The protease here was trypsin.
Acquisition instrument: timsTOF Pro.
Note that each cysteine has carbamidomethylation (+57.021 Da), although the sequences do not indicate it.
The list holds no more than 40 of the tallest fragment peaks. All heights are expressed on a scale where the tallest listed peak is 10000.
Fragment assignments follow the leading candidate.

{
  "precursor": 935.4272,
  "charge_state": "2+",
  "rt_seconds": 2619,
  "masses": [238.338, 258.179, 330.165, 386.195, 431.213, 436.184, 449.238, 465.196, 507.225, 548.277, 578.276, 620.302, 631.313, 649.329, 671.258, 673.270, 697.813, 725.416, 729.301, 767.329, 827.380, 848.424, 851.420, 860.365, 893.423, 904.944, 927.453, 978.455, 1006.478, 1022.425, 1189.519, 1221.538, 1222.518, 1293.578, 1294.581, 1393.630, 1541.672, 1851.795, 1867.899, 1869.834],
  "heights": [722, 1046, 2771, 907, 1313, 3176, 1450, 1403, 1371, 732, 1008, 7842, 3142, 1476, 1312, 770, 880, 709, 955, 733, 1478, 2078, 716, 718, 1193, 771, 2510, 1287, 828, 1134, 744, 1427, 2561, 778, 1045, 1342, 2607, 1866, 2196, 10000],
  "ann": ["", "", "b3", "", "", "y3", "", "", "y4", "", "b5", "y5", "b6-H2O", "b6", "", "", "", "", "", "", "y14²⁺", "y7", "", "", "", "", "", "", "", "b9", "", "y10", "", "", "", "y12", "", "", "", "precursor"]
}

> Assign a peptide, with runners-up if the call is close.
TDLFTADEEDILACEK [very strong]

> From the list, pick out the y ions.
y3, y4, y5, y7, y10, y12 and y14.

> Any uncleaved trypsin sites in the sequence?
No, none.